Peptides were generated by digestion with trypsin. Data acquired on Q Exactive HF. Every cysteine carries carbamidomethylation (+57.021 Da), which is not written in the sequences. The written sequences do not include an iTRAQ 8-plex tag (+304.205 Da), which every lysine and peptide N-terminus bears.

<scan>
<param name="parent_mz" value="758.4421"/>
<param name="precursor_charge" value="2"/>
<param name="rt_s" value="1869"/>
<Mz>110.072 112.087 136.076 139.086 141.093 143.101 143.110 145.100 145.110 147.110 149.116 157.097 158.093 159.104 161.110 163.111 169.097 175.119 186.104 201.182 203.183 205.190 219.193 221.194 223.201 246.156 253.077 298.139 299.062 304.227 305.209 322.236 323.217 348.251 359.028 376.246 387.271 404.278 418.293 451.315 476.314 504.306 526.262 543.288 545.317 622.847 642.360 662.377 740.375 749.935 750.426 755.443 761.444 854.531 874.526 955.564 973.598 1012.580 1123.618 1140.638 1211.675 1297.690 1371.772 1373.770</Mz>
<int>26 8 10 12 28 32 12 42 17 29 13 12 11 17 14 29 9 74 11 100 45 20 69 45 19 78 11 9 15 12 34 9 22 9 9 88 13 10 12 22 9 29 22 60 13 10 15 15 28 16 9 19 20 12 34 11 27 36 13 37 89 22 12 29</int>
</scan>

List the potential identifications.
AQGTVLVPAEAR
ID confidence: very strong, 99%

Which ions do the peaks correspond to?
imm. R-NH3 = 112.09; y1-NH3 = 158.09; y1 = 175.12; y2 = 246.16; PAE internal = 298.14; a1 = 348.25; b1 = 376.25; a2 = 476.31; b2 = 504.31; y5-NH3 = 526.26; y5 = 543.29; y6 = 642.36; b4 = 662.38; parent-NH3^2 = 749.94; y7 = 755.44; b5 = 761.44; b6 = 874.53; y9 = 955.56; b7 = 973.60; y10 = 1012.58; y11-NH3 = 1123.62; y11 = 1140.64

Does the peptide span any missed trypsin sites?
No.

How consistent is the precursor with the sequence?
Calc. m/z 758.4434, error -1.8 ppm.